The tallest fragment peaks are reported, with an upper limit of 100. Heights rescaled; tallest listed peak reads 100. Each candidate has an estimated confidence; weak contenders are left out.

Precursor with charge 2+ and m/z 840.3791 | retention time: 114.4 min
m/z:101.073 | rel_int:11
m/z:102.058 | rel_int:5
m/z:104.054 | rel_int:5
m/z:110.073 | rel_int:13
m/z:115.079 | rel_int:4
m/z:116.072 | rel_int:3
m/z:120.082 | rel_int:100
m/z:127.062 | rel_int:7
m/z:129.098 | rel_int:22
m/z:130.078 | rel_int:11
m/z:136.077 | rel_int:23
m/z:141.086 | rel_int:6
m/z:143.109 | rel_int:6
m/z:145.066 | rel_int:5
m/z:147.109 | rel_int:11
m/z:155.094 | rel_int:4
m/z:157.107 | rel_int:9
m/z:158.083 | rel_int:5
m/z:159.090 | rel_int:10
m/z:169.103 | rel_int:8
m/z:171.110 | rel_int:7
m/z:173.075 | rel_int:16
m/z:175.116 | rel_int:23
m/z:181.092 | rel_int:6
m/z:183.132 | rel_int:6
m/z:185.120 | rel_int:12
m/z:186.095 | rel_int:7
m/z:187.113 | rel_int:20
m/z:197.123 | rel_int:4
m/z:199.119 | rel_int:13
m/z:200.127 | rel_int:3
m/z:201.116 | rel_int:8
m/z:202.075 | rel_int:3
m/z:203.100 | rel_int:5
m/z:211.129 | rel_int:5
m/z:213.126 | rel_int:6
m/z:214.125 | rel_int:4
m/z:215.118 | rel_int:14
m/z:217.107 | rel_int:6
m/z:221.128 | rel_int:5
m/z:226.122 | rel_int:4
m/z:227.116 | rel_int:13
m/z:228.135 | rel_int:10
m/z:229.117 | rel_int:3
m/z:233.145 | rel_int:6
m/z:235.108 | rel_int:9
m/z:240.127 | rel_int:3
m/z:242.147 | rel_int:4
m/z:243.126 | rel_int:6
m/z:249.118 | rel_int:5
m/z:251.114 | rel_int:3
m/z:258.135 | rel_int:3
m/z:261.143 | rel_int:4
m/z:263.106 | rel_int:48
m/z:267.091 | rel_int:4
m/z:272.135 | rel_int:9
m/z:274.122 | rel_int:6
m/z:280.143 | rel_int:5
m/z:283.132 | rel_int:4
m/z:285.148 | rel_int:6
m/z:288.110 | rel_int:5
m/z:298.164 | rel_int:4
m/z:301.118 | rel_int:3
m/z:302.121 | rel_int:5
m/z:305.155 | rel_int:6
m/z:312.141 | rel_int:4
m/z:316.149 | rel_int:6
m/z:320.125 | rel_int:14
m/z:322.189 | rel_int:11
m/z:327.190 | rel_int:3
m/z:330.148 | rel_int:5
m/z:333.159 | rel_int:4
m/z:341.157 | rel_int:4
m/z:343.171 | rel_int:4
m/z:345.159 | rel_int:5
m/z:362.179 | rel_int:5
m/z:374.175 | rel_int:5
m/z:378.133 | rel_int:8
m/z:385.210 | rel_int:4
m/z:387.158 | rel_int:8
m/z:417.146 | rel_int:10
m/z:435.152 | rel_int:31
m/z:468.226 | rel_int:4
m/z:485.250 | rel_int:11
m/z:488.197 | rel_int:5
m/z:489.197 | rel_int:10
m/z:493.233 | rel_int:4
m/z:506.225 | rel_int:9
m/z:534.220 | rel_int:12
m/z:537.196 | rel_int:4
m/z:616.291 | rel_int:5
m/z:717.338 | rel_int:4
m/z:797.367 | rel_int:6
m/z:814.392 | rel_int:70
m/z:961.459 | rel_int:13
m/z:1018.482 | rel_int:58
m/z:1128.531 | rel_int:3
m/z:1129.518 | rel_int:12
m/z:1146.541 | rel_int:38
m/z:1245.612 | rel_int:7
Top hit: GDFDVQGFPTMYFR (0.99)
Intensity explained: 45%
Bonds covered: 10 of 13
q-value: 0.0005
Measured neutral mass: 1678.744 Da
Order not fixed by the main ion series: G1-F3, F13-R14
Labelled peaks: 104.05 immonium M, 120.08 immonium F, 136.08 immonium Y, 157.11 y1-H2O, 228.14 int(VQ), 320.13 b3, 322.19 y2, 330.15 int(PTM), 333.16 int(QGF), 435.15 b4, 468.23 y3-NH3, 485.25 y3, 506.23 a5, 534.22 b5, 616.29 y4, 717.34 y5, 797.37 y6-NH3, 814.39 y6, 961.46 y7, 1018.48 y8, 1128.53 y9-H2O, 1129.52 y9-NH3, 1146.54 y9, 1245.61 y10

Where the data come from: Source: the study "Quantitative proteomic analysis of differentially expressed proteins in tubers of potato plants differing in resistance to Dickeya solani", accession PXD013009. Species of origin: Solanum tuberosum. Conditions of this sample: material: tuber tissue. The sample was digested using trypsin. Instrument | Q Exactive.